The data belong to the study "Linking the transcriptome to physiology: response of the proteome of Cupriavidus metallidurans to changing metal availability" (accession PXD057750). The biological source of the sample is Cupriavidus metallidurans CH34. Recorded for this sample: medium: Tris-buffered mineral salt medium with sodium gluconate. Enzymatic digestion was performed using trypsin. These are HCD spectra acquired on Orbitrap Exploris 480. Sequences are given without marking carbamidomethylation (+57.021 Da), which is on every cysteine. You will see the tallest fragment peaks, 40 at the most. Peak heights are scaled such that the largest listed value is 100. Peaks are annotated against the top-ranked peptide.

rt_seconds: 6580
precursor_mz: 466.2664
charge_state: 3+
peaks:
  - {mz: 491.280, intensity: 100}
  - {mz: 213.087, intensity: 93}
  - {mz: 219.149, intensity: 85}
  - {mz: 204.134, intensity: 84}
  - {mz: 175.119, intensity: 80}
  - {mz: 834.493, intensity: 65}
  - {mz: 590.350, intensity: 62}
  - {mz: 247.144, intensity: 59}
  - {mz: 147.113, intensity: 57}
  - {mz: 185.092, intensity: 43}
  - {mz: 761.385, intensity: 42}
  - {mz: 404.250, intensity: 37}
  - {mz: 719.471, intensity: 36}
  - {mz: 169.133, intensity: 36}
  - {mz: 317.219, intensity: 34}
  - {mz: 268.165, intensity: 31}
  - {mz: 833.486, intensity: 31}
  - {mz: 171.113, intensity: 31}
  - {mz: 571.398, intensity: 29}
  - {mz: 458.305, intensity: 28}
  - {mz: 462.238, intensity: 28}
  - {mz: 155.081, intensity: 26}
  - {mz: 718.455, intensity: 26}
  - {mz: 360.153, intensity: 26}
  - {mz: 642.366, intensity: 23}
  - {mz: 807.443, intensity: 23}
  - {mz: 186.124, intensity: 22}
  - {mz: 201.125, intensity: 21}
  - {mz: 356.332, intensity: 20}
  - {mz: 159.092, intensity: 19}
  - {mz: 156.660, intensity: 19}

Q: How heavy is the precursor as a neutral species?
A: It comes to 1395.777 Da, via (m/z − 1.00728) × 3.

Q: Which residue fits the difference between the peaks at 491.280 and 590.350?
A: The spacing of 99.070 matches valine (V), whose residue mass is 99.068.

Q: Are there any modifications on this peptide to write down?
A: None to report.

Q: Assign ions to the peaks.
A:
147.113  y_1
171.113  LG internal
186.124  y_2-H2O
201.125  VT internal
204.134  y_2
219.149  a_2
247.144  b_2
317.219  y_3
404.250  y_4
491.280  y_5
590.350  y_6
807.443  b_8

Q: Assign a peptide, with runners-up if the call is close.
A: FVFVTGGVVSSLGK
Confidence: 0.99

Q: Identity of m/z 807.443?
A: Assignment for m/z 807.443: b_8, i.e. the first 8 residues (FVFVTGGV), charge 1+.

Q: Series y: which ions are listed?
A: y1, y2, y3, y4, y5 and y6.